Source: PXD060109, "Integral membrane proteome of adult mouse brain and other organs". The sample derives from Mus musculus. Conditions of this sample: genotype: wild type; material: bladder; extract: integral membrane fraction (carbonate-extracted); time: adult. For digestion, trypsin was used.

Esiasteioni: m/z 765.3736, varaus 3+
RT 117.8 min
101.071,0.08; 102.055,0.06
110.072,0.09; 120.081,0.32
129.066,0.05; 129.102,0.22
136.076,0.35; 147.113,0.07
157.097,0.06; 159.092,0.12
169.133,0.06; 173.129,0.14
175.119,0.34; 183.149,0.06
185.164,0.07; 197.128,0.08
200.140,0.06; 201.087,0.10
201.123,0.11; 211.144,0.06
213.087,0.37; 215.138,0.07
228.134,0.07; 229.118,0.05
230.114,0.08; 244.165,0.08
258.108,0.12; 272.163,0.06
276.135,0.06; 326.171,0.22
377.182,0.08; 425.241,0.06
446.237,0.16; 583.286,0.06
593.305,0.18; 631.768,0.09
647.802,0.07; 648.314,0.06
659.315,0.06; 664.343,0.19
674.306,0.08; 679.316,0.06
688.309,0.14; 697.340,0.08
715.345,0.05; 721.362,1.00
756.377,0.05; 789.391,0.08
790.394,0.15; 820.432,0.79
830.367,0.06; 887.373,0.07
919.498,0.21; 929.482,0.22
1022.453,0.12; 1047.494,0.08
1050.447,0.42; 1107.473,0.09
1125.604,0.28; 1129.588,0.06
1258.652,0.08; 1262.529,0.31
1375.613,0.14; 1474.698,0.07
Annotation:
| m/z | ion |
|---|---|
| 175.119 | y1 +R |
| 446.237 | y4 +GVD |
| 593.305 | y5 +F |
| 664.343 | y6 +A |
| 721.362 | y7 +G |
| 820.432 | y8 +V |
| 919.498 | y9 +V |
| 790.394 | y15++ |
| 129.066 | b2 +GA |
| 230.114 | b3 +T |
| 715.345 | b7 |
| 830.367 | b8 +N[Deamidated] |
| 1050.447 | b10 +GY |
| 1262.529 | b12 +PD |
| 631.768 | b12++ |
| 1375.613 | b13 +L |
| 688.309 | b13++ |
| 1474.698 | b14 +V |
| 1129.588 | y11-H2O |
| 101.071 | a2 |
| 1022.453 | a10 |
| 129.102 | internal VG-CO |
| 157.097 | internal VG |
| 201.123 | internal DL-CO |
| 213.087 | internal PD |
| 228.134 | internal VGA |
| 229.118 | internal DL |
| 276.135 | internal GAF |
| 326.171 | internal PDL |
| 425.241 | internal PDLV |
| 120.081 | immonium F |
| 136.076 | immonium Y |
Proposed peptide: GATDVDRN[Deamidated]GYPDLVVGAFGVDR
Est. probability: 95%
Modifications: deamidation on N8
Calculated monoisotopic mass: 2293.0975 Da
Mass error: +0.6 ppm
Share of listed intensity explained: 70%
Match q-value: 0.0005
Taxon: Mus musculus
Precursor neutral mass: 2293.099 Da
Order not fixed by the main ion series: G1-A2, D4-R7, G9-Y10, P11-D12, G19-D21